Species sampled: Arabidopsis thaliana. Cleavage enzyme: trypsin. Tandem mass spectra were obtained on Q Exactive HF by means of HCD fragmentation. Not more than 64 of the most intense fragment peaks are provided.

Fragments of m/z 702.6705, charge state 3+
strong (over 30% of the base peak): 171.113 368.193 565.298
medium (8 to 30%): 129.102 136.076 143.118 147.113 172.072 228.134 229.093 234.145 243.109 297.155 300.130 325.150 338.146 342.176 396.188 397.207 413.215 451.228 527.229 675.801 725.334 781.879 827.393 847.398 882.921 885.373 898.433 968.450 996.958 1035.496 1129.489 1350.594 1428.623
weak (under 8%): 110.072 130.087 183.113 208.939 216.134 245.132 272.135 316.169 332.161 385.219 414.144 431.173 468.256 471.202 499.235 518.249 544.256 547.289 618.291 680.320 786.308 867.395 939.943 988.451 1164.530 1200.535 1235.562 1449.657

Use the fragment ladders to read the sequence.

A neutral mass of 2104.990 Da follows from the precursor at m/z 702.6705 with charge 3+.

y ions read from the C-terminal end; the starting point is water plus a proton (19.018):
y1 147.113: +128.095 = K
y2 234.145: +87.032 = S
y3 397.207: +163.062 = Y
y5 565.298: +168.091 = tentatively A + P, order unknown
y6 680.320: +115.022 = D
y7 827.393: +147.073 = F
y8 898.433: +71.040 = A
y9 1035.496: +137.063 = H
y10 1164.530: +129.034 = E
y11 1235.562: +71.032 = A
y12 1350.594: +115.032 = D
y13 1449.657: +99.063 = V
From the last y ion up to MH+: 656.34 = an unresolved gap

Reading the b ions from the N-terminus, with a proton (1.007) as the start:
b2 171.113: +170.106 = tentatively A + V, or G + L/I, order unknown
b3 228.134: +57.021 = G
b4 342.176: +114.042 = N
b5 413.215: +71.039 = A
b6 544.256: +131.041 = M

Between the cleavages of b 544.256 and y 1449.657, by the precursor mass: 113.09 = L/I

Reading, N- to C-terminus: (170.106 Da)GNAMLVDAEHAFD(168.091 Da)YSK (unresolved stretches are given as masses). I and L are not distinguished.

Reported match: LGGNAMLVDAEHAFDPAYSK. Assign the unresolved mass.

170.106 = LG (calculated 170.106)
168.091 = PA (calculated 168.090)
Total: 2104.989 Da calculated, 2104.990 Da from the precursor.

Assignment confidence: high
Marked peaks: 110.072: imm(H) | 129.102: y1-18 | 130.087: y1-17 | 136.076: imm(Y) | 143.118: a2 | 147.113: y1 | 171.113: b2 | 172.072: internal GN | 216.134: y2-18 | 228.134: b3 | 229.093: internal GGN | 234.145: y2 | 243.109: internal GNA | 245.132: internal ML | 300.130: internal GGNA | 316.169: internal AML | 325.150: b4-17 | 332.161: internal PAY | 338.146: internal AEH | 342.176: b4 | 385.219: a5 | 396.188: b5-17 | 397.207: y3 | 413.215: b5 | 471.202: internal HAFD | 518.249: y9^2+ | 527.229: b6-17 | 544.256: b6 | 547.289: y5-18 | 565.298: y5 | 618.291: y11^2+ | 675.801: y12^2+ | 680.320: y6 | 725.334: y13^2+ | 781.879: y14^2+ | 827.393: y7 | 847.398: y15^2+ | 882.921: y16^2+ | 898.433: y8 | 939.943: y17^2+ | 968.450: y18^2+ | 988.451: y19-17^2+ | 996.958: y19^2+ | 1035.496: y9 | 1164.530: y10 | 1235.562: y11 | 1350.594: y12 | 1449.657: y13